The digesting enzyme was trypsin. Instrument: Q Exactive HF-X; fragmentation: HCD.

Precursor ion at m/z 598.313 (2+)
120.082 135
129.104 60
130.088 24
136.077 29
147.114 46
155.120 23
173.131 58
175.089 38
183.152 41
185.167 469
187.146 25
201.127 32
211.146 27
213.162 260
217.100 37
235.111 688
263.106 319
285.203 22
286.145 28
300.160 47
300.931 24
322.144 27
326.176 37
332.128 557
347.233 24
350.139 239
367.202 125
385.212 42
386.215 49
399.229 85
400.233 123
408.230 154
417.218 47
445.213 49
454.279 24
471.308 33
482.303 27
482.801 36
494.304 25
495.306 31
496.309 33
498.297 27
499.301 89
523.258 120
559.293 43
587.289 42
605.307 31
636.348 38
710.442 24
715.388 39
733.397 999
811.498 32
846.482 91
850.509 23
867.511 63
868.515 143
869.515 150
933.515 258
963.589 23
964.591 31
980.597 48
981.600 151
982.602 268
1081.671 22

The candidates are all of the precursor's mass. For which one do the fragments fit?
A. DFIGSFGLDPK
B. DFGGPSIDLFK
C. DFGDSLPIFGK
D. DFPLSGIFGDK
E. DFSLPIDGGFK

E
b and y ions that find a matching peak: 3 for A, 3 for B, 3 for C, 3 for D and 9 for E.

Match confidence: near certain, 99%
Annotated peaks: 147.114 is y1, 408.230 is y4, 523.258 is y5, 636.348 is y6, 733.397 is y7, 367.202 is y7++, 846.482 is y8, 933.515 is y9, 263.106 is b2, 350.139 is b3, 129.104 is y1-H2O, 130.088 is y1-NH3, 715.388 is y7-H2O, 332.128 is b3-H2O, 445.213 is b4-H2O, 235.111 is a2, 322.144 is a3, 173.131 is int SL-CO, 183.152 is int LP-CO, 201.127 is int SL, 211.146 is int LP, 286.145 is int IDG, 326.176 is int PID, 587.289 is int PIDGGF, 120.082 is immonium F